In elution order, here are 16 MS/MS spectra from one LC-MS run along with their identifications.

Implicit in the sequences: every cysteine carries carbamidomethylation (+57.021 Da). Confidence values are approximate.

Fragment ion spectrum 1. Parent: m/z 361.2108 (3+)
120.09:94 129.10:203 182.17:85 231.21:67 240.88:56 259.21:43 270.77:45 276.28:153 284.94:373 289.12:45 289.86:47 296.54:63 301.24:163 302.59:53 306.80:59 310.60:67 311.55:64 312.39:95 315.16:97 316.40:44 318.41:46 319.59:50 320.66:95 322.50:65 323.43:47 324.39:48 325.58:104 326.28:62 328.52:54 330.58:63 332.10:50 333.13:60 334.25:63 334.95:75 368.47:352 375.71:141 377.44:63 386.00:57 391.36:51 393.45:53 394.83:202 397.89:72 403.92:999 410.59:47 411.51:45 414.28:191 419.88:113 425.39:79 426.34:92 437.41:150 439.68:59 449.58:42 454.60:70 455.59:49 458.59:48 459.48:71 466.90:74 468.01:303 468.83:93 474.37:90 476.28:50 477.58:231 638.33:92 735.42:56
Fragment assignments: y3 +GPK (301.24) | y4 +L (414.28) | y6 +SH (638.33) | y7 +P (735.42) | y7++ (368.47) | y8++ +A (403.92) | y9++ +K (468.01) | y9+++ (312.39) | b8++ (419.88) | y1-H2O (129.10) | y8-H2O++ (394.83) | b4-H2O (426.34) | b2 or y5++ (276.28) | immonium F (120.09)
Best match: FKAPSHLGPK
Reliability: secure

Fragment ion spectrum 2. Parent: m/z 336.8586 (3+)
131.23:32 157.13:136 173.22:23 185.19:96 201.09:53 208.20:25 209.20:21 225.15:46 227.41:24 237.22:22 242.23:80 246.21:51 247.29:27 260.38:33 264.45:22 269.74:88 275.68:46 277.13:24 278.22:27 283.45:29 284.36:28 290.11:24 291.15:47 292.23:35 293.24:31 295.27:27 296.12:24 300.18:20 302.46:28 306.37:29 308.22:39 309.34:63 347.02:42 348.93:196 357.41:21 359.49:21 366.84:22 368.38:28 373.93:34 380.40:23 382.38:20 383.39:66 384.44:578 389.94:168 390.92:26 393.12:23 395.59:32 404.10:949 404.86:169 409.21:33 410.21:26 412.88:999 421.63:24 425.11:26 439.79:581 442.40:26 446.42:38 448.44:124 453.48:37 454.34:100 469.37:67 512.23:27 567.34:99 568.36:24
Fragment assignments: y2 +AR (246.21) | y3 +H (383.39) | y6++ +ALE (348.93) | y7++ +Q (412.88) | b2 +AL (185.19) | b4 +QA (384.44) | a2 or y1-H2O (157.13)
Best match: ALQALEHAR
Reliability: secure

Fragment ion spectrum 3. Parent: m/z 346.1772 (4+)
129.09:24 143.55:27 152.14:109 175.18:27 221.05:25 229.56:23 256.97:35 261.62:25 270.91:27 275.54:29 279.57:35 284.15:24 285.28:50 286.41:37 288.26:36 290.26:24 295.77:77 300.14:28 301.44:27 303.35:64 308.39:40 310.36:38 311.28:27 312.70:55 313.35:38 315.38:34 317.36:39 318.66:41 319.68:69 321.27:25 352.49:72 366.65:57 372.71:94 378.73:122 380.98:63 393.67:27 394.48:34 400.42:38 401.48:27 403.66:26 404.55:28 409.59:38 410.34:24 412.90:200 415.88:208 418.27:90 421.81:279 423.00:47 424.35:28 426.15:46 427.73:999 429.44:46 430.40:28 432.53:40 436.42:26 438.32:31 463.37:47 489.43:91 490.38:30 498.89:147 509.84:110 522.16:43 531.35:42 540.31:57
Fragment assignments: y2 +RK (303.35) | y2++ (152.14) | y3 +D (418.27) | y4 +A (489.43) | y9++ (498.89) | y10+++ +H (378.73) | y11+++ +F (427.73) | y7++ or b11+++ (412.90) | y4 13C (490.38)
Best match: TFHATFSTADRK
Reliability: secure

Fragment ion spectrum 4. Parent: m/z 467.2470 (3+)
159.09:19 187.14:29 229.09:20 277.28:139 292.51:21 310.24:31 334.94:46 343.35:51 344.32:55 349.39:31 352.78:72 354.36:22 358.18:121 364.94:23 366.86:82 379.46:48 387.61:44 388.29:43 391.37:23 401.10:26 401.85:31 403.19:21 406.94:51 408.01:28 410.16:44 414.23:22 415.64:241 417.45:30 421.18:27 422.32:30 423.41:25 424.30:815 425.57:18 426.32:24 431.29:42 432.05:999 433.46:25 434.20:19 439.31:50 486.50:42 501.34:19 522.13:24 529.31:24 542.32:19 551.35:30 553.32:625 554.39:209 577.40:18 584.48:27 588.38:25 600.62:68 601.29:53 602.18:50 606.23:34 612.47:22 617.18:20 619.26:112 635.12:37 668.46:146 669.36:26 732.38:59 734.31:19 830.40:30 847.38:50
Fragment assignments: y3 +PVK (343.35) | y5 +PL (553.32) | y5++ (277.28) | y6 +D (668.46) | y7++ +L (391.37) | b5 (619.26) | b6 +L (732.38) | b6++ (366.86) | b7 +D (847.38) | b7++ (424.30) | b9++ +PL (529.31) | b5-H2O (601.29) | b7-H2O++ or b7-NH3++ (415.64) | y5 13C (554.39) | y6 13C (669.36)
Best match: CKDTNLDPLPVK
Reliability: secure

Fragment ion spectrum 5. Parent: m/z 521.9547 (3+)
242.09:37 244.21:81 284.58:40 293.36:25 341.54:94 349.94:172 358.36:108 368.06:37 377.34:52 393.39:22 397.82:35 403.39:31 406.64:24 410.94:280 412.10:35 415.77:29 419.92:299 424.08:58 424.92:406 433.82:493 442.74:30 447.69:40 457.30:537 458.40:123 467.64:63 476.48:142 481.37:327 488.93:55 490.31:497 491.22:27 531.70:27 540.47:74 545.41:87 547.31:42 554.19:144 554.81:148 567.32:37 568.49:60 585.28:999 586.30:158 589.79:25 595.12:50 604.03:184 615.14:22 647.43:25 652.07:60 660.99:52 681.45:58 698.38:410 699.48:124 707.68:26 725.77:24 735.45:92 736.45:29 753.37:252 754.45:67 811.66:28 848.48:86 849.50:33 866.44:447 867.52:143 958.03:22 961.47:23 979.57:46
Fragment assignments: y2 +PK (244.21) | y3 +N (358.36) | y4 +V (457.30) | y5 +Q (585.28) | y6 +L (698.38) | y6++ (349.94) | b8 (753.37) | b8++ (377.34) | b9 +L (866.44) | b9++ (433.82) | b10 +L (979.57) | b10++ (490.31) | b11++ +Q (554.19) | b12++ +V (604.03) | b13++ +N (660.99) | y6-NH3 (681.45) | y9-H2O++ (476.48) | b8-H2O (735.45) | b9-H2O (848.48) | b9-H2O++ (424.92) | b10-H2O (961.47) | b10-H2O++ (481.37) | b11-H2O++ (545.41) | y4 13C (458.40) | y5 13C (586.30) | y6 13C (699.48) | b8-H2O 13C (736.45) | b8 13C (754.45) | b9-H2O 13C (849.50) | b9 13C (867.52)
Best match: LGEHSAGTLLQVNPK
Reliability: secure

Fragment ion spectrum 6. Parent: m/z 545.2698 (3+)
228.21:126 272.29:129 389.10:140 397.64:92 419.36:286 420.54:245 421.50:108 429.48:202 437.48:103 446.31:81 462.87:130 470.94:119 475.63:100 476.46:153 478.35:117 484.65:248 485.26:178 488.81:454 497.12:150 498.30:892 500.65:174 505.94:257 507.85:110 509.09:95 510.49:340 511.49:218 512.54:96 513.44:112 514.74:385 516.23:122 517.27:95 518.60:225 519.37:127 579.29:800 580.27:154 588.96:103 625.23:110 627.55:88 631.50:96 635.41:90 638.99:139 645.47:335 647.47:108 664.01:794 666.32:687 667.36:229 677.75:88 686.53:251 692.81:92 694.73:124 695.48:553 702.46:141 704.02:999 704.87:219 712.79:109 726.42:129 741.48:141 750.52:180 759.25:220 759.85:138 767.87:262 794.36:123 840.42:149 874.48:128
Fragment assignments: y2 +PR (272.29) | y3 +F (419.36) | y5 +SC (666.32) | y6 +Q (794.36) | y6++ (397.64) | y10++ (647.47) | y11++ +I (704.02) | y12++ +Q (767.87) | b2 +VQ (228.21) | b4 +IH (478.35) | b6 +TF (726.42) | b7 +N (840.42) | y4 or b5 (579.29) | y5 13C (667.36)
Best match: VQIHTFNQSCFPR
Reliability: secure

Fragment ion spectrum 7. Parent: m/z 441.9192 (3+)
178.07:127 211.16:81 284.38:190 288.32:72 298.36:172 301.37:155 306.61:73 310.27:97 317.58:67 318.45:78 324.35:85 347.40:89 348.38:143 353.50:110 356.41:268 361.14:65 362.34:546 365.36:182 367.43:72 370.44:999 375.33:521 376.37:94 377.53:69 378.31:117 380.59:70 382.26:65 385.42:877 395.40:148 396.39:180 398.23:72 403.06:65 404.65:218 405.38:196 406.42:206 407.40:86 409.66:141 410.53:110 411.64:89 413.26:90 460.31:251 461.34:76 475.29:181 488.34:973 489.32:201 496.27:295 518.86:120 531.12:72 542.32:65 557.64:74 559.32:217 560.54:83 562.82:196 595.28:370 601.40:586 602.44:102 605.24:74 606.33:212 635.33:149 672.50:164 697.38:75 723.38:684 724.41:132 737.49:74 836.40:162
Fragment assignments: y2 +IR (288.32) | y3 +S (375.33) | y4 +I (488.34) | y5 +I (601.40) | y5++ (301.37) | y6++ +Q (365.36) | b5 (496.27) | b6 +V (595.28) | b6++ (298.36) | b7 +Q (723.38) | b7++ (362.34) | b8 +I (836.40) | b9++ +I (475.29) | b10++ +S (518.86) | y3 13C (376.37) | y4 13C (489.32) | y5 13C (602.44) | b7 13C (724.41)
Best match: DHTAAVQIISIR
Reliability: secure

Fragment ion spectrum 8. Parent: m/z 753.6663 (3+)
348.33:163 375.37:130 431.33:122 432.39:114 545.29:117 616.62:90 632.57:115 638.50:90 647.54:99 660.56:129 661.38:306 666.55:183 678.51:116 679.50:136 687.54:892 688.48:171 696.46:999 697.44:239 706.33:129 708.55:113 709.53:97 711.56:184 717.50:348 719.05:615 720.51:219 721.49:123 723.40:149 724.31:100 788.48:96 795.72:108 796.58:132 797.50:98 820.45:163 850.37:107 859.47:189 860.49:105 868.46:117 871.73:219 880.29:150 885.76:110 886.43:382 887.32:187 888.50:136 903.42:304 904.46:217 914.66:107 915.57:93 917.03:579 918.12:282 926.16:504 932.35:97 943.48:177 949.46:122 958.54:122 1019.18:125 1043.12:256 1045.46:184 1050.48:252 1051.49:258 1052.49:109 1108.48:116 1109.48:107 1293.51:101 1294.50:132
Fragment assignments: y4 (431.33) | y6 +TQ (660.56) | y7 +C (820.45) | y8 +E (949.46) | y12++ (687.54) | y16++ (926.16) | b7 (723.40) | b8 +Y (886.43) | b13++ (720.51) | b17++ (943.48) | b19++ +QA (1043.12) | y16-H2O++ (917.03) | b13-H2O++ (711.56) | b8-H2O or y15-H2O++ (868.46) | b8 13C (887.32)
Best match: STGYPCGYPIDVECTQGQAR
Reliability: probable

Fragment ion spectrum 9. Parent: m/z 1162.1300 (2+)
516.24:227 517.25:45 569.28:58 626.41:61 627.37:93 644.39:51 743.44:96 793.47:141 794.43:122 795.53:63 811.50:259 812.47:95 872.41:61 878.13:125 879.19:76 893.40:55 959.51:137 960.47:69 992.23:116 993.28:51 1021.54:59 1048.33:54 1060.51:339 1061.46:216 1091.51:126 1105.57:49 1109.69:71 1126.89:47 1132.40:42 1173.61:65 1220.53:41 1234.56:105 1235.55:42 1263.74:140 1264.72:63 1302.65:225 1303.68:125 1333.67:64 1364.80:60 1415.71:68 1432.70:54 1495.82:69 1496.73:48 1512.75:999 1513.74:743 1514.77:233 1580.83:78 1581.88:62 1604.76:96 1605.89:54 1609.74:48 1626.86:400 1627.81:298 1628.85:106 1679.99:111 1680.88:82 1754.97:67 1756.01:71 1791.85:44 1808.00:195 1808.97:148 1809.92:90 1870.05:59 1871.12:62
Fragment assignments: y5 (516.24) | y6 +Q (644.39) | y7 +V (743.44) | y8 +E (872.41) | y9 +S (959.51) | y10 +T (1060.51) | y11 +I (1173.61) | y12 +E (1302.65) | y13 +I (1415.71) | y14 +P (1512.75) | y15 +N (1626.86) | y16 +K (1754.97) | y16++ (878.13) | y17 +D (1870.05) | y18++ +L (992.23) | b5 (569.28) | b7 +KN (811.50) | b9 +PI (1021.54) | b11 +EI (1263.74) | b12 +T (1364.80) | b14 +SE (1580.83) | b15 +V (1679.99) | b16 +Q (1808.00) | y6-H2O (626.41) | y6-NH3 (627.37) | y14-NH3 (1495.82) | y15-NH3 (1609.74) | b7-H2O (793.47) | y5 13C (517.25) | b7 13C (812.47) | y9 13C (960.47) | y10 13C (1061.46) | b11 13C (1264.72) | y12 13C (1303.68) | y14-NH3 13C (1496.73) | y14 13C (1513.74) | b14 13C (1581.88) | y15 13C (1627.81) | b15 13C (1680.88) | y16 13C (1756.01) | b16 13C (1808.97) | y17 13C (1871.12)
Best match: VQILDKNPIEITSEVQPNSAK
Reliability: secure

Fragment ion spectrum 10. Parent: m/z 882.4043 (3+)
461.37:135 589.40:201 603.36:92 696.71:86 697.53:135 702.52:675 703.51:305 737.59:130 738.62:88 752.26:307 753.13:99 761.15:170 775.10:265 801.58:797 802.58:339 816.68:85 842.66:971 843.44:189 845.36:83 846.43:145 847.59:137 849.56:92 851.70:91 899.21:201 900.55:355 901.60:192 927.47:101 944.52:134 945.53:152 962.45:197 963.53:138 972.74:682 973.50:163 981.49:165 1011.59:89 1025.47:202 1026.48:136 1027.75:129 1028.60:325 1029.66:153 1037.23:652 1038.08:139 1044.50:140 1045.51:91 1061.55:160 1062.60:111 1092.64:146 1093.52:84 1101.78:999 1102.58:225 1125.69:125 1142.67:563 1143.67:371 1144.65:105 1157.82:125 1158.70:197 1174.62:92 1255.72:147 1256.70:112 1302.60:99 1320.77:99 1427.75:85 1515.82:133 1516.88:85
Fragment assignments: y12++ (696.71) | y13++ +Q (761.15) | y14++ +Y (842.66) | y15++ +L (899.21) | y16++ +F (972.74) | y17++ +E (1037.23) | y18++ +E (1101.78) | y20+++ +SL (801.58) | b7 (702.52) | b8 +F (849.56) | b9 +L (962.45) | b10 +Y (1125.69) | b9-H2O (944.52) | y9 or b17++ (981.49) | b7 13C (703.51) | b9 13C (963.53)
Best match: GADSLEEFLYQCNHPVTSIHGDR
Reliability: probable

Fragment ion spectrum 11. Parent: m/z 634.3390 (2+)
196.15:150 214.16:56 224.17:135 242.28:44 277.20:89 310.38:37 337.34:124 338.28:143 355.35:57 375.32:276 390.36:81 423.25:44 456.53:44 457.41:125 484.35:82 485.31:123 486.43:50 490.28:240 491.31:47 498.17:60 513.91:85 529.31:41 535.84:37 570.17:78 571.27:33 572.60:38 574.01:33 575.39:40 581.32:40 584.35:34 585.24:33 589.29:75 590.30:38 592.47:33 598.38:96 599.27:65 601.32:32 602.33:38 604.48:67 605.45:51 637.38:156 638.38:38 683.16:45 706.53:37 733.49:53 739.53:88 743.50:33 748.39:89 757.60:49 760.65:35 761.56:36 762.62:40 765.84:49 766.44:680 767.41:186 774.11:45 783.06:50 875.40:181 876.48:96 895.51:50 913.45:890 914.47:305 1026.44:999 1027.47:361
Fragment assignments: y3 +SIR (375.32) | y4 +D (490.28) | y5 +F (637.38) | y6 +E (766.44) | y7 +F (913.45) | y7++ (457.41) | y8 +I (1026.44) | y8++ (513.91) | b2 +QI (242.28) | b3 +I (355.35) | y6-H2O (748.39) | y7-H2O (895.51) | b2-H2O (224.17) | b3-H2O (337.34) | b3-NH3 (338.28) | b4-H2O (484.35) | b4-NH3 (485.31) | b7-H2O (875.40) | a2 (214.16) | b4-NH3 13C (486.43) | y4 13C (491.31) | y5 13C (638.38) | y6 13C (767.41) | y7 13C (914.47) | y8 13C (1027.47)
Best match: QIIFEFDSIR
Reliability: secure

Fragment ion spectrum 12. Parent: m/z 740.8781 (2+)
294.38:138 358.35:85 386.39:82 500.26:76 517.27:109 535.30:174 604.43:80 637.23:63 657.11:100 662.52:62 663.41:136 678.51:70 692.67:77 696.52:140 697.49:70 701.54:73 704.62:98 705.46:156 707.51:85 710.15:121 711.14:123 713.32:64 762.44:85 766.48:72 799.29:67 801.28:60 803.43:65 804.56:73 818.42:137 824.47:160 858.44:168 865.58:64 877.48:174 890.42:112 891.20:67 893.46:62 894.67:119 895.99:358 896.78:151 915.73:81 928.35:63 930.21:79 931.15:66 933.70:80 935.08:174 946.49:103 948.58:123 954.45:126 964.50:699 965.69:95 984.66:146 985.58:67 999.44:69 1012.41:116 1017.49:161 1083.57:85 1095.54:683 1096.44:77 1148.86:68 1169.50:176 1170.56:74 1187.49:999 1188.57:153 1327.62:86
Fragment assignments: y5 (535.30) | y6 +Q (663.41) | y7 +V (762.44) | y8 +D (877.48) | y9 +S (964.50) | y10 +M (1095.54) | b5 (517.27) | b8 +SDV (818.42) | b9 +Q (946.49) | b10 +A (1017.49) | b12 +GL (1187.49) | b5-NH3 (500.26) | b8-NH3 (801.28) | b9-H2O (928.35) | b10-H2O (999.44) | b12-H2O (1169.50) | y9 13C (965.69) | y10 13C (1096.44) | b12 13C (1188.57)
Best match: SANIMSDVQAGLKF
Reliability: secure

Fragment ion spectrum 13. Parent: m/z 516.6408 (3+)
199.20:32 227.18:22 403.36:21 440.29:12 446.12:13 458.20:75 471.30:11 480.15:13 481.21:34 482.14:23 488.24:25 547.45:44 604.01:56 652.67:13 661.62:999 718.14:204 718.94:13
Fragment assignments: y4 (488.24) | y9++ (547.45) | y10++ +I (604.01) | y11++ +D (661.62) | y12++ +L (718.14) | b2 +IL (227.18) | a2 (199.20)
Best match: ILDIYNSLKEIVK
Reliability: probable

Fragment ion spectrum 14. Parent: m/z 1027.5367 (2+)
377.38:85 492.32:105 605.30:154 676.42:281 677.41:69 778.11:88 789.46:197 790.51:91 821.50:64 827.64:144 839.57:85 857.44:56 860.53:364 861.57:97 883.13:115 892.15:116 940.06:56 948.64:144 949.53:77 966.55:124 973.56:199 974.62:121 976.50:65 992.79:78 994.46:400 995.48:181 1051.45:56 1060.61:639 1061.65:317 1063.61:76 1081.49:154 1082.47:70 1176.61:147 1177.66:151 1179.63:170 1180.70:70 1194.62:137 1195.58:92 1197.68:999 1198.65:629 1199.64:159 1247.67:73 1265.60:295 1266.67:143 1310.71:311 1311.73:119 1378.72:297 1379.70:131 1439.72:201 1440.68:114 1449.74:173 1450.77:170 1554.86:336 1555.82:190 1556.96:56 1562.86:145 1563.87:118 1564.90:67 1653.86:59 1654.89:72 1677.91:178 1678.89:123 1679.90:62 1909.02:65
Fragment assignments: y3 +TEK (377.38) | y4 +D (492.32) | y5 +L (605.30) | y6 +A (676.42) | y7 +L (789.46) | y8 +A (860.53) | y9 +L (973.56) | y10 +S (1060.61) | y11 +H (1197.68) | y12 +L (1310.71) | y13 +E (1439.72) | y14 +D (1554.86) | y14++ (778.11) | y15 +V (1653.86) | y15++ (827.64) | y16++ +E (892.15) | y17++ +L (948.64) | b8 (857.44) | b9 +H (994.46) | b10 +S (1081.49) | b11 +L (1194.62) | b12 +A (1265.60) | b13 +L (1378.72) | b14 +A (1449.74) | b15 +L (1562.86) | b16 +D (1677.91) | y11-H2O (1179.63) | y16-H2O++ (883.13) | b9-H2O (976.50) | b10-H2O (1063.61) | b11-H2O (1176.61) | b12-H2O (1247.67) | b16++ or b8-H2O (839.57) | y6 13C (677.41) | y7 13C (790.51) | y8 13C (861.57) | y9 13C (974.62) | b9 13C (995.48) | y10 13C (1061.65) | b10 13C (1082.47) | b11 13C (1195.58) | y11 13C (1198.65) | b12 13C (1266.67) | y12 13C (1311.73) | b13 13C (1379.70) | y13 13C (1440.68) | b14 13C (1450.77) | y14 13C (1555.82) | b15 13C (1563.87) | y15 13C (1654.89) | b16 13C (1678.89)
Best match: GTLEVDELHSLALALDTEK
Reliability: secure

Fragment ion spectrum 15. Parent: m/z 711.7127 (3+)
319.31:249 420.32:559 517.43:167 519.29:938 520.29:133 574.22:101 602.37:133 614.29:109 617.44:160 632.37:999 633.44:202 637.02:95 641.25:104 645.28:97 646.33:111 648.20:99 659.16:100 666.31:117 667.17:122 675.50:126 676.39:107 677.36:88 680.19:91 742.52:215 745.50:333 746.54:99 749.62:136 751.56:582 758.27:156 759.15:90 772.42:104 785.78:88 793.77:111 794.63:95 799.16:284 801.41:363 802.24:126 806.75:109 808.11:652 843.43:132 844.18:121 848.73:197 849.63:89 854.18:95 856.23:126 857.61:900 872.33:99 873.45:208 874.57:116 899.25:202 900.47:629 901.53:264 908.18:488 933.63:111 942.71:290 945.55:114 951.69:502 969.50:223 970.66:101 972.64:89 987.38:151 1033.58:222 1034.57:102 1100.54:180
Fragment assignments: y3 +SGR (319.31) | y4 +T (420.32) | y5 +V (519.29) | y6 +I (632.37) | y7 +L (745.50) | y8 +Q (873.45) | y9 +C (1033.58) | y9++ (517.43) | y11++ +SI (617.44) | y12++ +V (667.17) | b7 (801.41) | b8 +V (900.47) | b10 +SI (1100.54) | b13++ +CQL (751.56) | b14++ +I (808.11) | b15++ +V (857.61) | b16++ +T (908.18) | b17++ +S (951.69) | b9-H2O (969.50) | b13-H2O++ (742.52) | y5 13C (520.29) | y6 13C (633.44) | y7 13C (746.54) | b7 13C (802.24) | y8 13C (874.57) | b8 13C (901.53) | b9-H2O 13C (970.66) | y9 13C (1034.57)
Best match: KITDDDLVSICQLIVTSGR
Reliability: secure

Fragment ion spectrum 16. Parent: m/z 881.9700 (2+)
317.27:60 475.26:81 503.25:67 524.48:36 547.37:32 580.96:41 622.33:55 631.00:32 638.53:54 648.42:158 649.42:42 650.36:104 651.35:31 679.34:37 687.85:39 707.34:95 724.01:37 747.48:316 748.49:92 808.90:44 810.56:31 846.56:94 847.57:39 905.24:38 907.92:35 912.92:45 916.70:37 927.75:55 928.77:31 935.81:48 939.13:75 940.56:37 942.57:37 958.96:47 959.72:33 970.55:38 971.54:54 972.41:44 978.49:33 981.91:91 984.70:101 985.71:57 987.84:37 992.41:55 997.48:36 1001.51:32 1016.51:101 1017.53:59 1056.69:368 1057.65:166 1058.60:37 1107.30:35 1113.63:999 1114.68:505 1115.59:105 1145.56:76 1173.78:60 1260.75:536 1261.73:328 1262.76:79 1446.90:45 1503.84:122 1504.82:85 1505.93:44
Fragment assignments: y5 (547.37) | y6 +T (648.42) | y7 +V (747.48) | y8 +V (846.56) | y10 +PL (1056.69) | y11 +G (1113.63) | y12 +F (1260.75) | y12++ (631.00) | y13 +W (1446.90) | y13++ (724.01) | y14 +G (1503.84) | b3 +CVG (317.27) | b4 +W (503.25) | b5 +F (650.36) | b6 +G (707.34) | b9 +PLV (1016.51) | y9-NH3 (942.57) | a4 (475.26) | a5 (622.33) | a6 (679.34) | y6 13C (649.42) | b5 13C (651.35) | y7 13C (748.49) | y8 13C (847.57) | b9 13C (1017.53) | y10 13C (1057.65) | y11 13C (1114.68) | y12 13C (1261.73) | y14 13C (1504.82)
Best match: CVGWFGPLVVTSTIAR
Reliability: secure

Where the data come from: Taxonomy: Drosophila melanogaster. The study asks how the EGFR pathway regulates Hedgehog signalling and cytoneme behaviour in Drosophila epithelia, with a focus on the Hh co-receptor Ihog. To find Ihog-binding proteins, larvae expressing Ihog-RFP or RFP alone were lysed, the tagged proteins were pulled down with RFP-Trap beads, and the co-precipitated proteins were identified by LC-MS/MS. Conditions of this sample: material: whole larvae; genotype: act-Gal4, Gal80ts > UAS-Ihog-RFP; treatment: RFP-Trap pull-down of Ihog-RFP; time: 18 h transgene expression; extract: RFP-Trap immunoprecipitate. Enzyme used for proteolysis: trypsin. Instrument: LTQ Orbitrap Velos, CID. MS2 resolution: low (0.5 m/z tolerance).